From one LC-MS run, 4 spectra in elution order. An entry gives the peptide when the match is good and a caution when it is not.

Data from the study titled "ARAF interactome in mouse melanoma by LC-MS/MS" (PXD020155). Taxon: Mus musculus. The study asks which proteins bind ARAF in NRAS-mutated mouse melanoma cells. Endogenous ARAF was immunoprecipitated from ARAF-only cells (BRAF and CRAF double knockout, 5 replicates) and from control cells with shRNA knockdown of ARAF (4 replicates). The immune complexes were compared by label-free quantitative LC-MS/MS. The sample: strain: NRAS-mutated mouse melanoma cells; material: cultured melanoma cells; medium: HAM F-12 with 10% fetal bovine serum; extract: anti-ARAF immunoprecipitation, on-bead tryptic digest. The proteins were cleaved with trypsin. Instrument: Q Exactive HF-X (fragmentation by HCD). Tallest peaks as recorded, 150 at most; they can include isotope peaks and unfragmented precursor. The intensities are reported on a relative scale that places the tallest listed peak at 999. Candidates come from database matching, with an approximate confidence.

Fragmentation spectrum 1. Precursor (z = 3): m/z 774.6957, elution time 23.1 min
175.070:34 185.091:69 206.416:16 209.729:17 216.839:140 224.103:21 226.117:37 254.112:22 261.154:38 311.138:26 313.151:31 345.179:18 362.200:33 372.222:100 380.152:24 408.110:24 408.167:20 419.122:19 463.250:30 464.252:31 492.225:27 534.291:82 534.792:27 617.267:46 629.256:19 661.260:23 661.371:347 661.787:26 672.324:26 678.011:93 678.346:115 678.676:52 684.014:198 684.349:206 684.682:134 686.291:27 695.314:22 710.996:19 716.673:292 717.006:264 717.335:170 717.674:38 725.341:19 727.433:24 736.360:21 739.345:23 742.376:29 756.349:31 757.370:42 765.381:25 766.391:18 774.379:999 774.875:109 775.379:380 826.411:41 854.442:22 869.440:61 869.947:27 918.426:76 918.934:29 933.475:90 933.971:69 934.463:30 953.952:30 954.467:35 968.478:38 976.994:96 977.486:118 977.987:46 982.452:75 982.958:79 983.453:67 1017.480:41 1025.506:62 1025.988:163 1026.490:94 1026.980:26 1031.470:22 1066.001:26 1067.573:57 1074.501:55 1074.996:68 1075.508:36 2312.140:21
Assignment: SSPSGASSPRSSS[Phospho]PQDKNLPQK, unlikely; alternatively SSPSGASS[Phospho]PRSSSPQDKNLPQK, unlikely; alternatively SSPSGASSPRS[Phospho]SSPQDKNLPQK, unlikely; alternatively SSPSGAS[Phospho]SPRSSSPQDKNLPQK, unlikely
Same sequence; the site is what is uncertain.
Fragment assignments, assuming the first: 175.07 b2 | 254.11 b3-H2O | 313.15 PSGA internal | 372.22 y3 | 492.23 b11-H2O^2+ | 534.29 y9^2+ | 534.79 y9^2+ M+1 | 716.67 y20^3+ | 717.01 y20^3+ M+1 | 717.34 y20^3+ M+2 | 717.67 y20^3+ M+3 | 727.43 y6 | 869.44 y16-H3PO4^2+ | 869.95 y16-H3PO4^2+ M+1 | 918.43 y16^2+ | 918.93 y16^2+ M+1 | 933.48 y18-H3PO4^2+ | 933.97 y18-H3PO4^2+ M+1 | 953.95 y17^2+ | 976.99 y19-H3PO4^2+ | 982.45 y18^2+ | 982.96 y18^2+ M+1 | 983.45 y18^2+ M+2 | 1017.48 y19-NH3^2+ | 1025.51 y20-H3PO4^2+ | 1025.99 y19^2+ | 1026.49 y19^2+ M+1 | 1066.00 y20-NH3^2+ | 1067.57 y9 | 1074.50 y20^2+ | 1075.00 y20^2+ M+1

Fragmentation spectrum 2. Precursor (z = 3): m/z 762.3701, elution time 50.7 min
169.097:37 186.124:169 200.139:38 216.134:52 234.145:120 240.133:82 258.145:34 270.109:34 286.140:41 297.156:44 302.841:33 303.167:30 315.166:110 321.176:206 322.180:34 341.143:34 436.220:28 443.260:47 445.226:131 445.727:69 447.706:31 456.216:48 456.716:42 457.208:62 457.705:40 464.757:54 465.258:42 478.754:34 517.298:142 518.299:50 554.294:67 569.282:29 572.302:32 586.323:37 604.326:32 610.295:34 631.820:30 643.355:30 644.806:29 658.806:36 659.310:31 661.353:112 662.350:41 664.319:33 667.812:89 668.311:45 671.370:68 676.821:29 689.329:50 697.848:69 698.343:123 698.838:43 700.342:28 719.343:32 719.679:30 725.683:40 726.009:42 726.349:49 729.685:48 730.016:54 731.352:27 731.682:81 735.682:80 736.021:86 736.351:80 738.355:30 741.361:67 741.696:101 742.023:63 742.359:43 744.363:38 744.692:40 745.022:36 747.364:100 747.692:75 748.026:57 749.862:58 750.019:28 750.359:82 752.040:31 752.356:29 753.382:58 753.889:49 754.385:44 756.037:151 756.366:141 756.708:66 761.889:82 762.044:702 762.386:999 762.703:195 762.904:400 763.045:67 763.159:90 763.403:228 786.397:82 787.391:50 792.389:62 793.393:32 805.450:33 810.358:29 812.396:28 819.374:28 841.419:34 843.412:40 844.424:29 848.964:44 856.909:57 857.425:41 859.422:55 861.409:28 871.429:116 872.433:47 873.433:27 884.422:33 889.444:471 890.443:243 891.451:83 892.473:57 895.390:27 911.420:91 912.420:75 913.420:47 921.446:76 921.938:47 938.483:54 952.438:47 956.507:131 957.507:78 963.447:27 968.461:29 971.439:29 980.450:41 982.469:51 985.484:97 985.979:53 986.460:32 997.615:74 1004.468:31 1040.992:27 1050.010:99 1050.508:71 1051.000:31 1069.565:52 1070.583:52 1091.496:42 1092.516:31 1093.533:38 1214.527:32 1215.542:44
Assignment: unidentified

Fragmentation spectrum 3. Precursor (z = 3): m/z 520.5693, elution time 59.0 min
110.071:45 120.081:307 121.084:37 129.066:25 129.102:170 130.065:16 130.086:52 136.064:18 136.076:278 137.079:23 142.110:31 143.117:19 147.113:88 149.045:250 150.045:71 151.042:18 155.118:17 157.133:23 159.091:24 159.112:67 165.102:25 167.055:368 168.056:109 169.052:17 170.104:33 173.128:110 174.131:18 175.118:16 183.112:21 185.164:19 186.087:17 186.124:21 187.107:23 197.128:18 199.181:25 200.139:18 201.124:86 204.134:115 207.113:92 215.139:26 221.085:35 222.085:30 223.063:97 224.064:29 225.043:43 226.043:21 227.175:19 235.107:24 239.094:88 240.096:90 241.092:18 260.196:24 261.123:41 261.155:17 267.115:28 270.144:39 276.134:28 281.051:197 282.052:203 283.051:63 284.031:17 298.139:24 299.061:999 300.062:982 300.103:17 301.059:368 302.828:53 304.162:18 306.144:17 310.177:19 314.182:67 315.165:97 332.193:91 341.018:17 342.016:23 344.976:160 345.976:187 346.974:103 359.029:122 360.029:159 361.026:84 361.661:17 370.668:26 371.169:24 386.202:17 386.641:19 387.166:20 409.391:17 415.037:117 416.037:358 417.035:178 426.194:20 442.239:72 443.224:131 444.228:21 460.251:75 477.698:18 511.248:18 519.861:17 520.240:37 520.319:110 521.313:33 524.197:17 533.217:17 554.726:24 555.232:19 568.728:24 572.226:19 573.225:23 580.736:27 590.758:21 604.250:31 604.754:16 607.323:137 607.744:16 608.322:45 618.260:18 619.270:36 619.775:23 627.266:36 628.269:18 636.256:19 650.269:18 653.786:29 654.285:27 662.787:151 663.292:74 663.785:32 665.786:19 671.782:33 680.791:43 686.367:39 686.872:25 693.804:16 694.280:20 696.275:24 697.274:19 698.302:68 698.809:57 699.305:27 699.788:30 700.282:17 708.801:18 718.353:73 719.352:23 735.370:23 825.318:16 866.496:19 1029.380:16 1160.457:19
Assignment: ISSLLEEQFQQGK, carrying an iron(III) ion in place of three protons (+52.911 Da) at an undetermined site, probable
Protein: Small ribosomal subunit protein eS8 (Rps8, P62242); Residues: 158-170
Fragment assignments: 120.08 imm F | 121.08 imm F M+1 | 129.10 y1-H2O | 130.09 y1-NH3 | 147.11 y1 | 173.13 a2 | 174.13 a2 M+1 | 183.11 b2-H2O | 186.12 y2-H2O | 187.11 y2-NH3 | 201.12 b2 | 204.13 y2 | 270.14 b3-H2O | 304.16 y5^2+ | 314.18 y3-H2O | 315.17 y3-NH3 | 332.19 y3 | 442.24 y4-H2O | 443.22 y4-NH3 | 444.23 y4-NH3 M+1 | 460.25 y4 | 607.32 y5 | 608.32 y5 M+1 | 671.78 y11-NH3^2+ | 696.28 b6 | 697.27 b6 M+1 | 718.35 y6-NH3 | 719.35 y6-NH3 M+1 | 825.32 b7

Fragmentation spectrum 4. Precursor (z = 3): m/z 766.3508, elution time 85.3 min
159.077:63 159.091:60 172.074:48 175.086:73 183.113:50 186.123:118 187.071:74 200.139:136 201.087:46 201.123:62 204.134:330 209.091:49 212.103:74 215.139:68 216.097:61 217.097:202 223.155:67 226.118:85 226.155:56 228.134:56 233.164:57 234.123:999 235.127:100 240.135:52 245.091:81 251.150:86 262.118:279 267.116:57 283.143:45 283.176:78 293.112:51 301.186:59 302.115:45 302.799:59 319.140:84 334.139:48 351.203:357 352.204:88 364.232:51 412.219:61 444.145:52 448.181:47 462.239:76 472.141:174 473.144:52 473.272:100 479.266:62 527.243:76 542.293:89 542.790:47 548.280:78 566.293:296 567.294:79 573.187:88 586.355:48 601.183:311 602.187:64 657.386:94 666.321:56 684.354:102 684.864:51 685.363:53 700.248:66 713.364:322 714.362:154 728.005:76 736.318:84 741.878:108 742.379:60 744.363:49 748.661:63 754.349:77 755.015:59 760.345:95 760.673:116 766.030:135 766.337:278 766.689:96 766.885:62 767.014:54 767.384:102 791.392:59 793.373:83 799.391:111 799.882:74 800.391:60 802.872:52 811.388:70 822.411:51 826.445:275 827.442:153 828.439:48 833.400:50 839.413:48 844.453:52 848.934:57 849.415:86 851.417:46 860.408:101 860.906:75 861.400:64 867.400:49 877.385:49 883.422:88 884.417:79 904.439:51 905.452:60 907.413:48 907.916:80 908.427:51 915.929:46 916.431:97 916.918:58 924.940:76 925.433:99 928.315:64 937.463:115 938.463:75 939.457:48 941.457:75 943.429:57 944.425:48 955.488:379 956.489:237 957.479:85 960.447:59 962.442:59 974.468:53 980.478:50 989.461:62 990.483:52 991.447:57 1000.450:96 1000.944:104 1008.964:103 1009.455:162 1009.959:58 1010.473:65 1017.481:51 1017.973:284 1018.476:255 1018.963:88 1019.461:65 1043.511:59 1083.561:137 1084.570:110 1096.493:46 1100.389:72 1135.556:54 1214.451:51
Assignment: NFGEEVDDGNLKELFSQFGK with an aluminium ion in place of three protons (+23.958 Da); the site is not settled, probable
Protein: Polyadenylate-binding protein (Pabpc4, Q6PHQ9); Residues: 197-216
Fragment assignments: 159.08 GE-CO internal | 186.12 y2-H2O | 187.07 GE internal | 200.14 NL-CO internal | 204.13 y2 | 216.10 SQ internal | 228.13 NL internal | 234.12 a2 | 235.13 a2 M+1 | 240.14 y4^2+ | 245.09 b2-NH3 | 262.12 b2 | 302.12 b3-NH3 | 319.14 b3 | 334.14 FGE internal | 351.20 y3 | 352.20 y3 M+1 | 448.18 b4 | 462.24 y4-NH3 | 479.27 y4 | 542.29 y9^2+ | 542.79 y9^2+ M+1 | 548.28 y5-H2O | 566.29 y5 | 567.29 y5 M+1 | 573.19 a5 | 601.18 b5 | 602.19 b5 M+1 | 700.25 b6 | 713.36 y6 | 714.36 y6 M+1 | 741.88 y13^2+ | 742.38 y13^2+ M+1 | 760.35 precursor-H2O^3+ | 760.67 precursor-H2O^3+ M+1 | 799.39 y14^2+ | 826.45 y7 | 827.44 y7 M+1 | 828.44 y7 M+2 | 848.93 y15^2+ | 916.43 y16-H2O^2+ | 916.92 y16-NH3^2+ | 925.43 y16^2+ | 955.49 y8 | 956.49 y8 M+1 | 1009.46 y18-H2O^2+ | 1009.96 y18-H2O^2+ M+1 | 1214.45 b11